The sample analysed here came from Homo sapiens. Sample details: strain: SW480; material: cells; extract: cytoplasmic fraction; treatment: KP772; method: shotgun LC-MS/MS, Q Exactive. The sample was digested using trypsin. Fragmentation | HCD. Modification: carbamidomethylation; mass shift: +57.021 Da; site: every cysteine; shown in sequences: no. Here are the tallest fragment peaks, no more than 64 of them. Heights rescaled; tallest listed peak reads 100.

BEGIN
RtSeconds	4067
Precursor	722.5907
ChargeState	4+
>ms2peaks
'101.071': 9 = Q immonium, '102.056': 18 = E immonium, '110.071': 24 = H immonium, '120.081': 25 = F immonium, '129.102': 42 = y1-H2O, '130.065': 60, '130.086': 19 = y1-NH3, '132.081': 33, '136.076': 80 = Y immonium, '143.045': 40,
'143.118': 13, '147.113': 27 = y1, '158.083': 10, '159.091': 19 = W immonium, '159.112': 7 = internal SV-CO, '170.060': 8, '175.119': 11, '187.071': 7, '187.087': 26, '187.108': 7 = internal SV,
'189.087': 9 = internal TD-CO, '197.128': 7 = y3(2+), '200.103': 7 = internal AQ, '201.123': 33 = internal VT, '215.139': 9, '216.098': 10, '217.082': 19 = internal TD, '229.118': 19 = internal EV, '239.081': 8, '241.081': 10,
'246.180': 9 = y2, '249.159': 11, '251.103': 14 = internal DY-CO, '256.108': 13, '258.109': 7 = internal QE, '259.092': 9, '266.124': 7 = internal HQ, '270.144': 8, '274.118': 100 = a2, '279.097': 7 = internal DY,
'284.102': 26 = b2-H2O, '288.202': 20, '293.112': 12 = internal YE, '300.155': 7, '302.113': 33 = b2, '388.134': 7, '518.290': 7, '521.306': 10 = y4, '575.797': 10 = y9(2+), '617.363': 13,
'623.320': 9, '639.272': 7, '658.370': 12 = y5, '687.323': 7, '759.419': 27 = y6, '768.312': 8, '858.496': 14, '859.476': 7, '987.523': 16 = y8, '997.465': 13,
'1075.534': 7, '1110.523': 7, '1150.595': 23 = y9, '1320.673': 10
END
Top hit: DWTDYDEKAQESVGIYEVTHQFVK, probability 0.90
PTMs: none
Calculated mass: 2886.3348 Da
Matched intensity: 62%
Bonds covered: 9 of 23
Neutral mass: 2886.334 Da
Order not fixed by the main ion series: D1-W2, T3-I15, E17-V18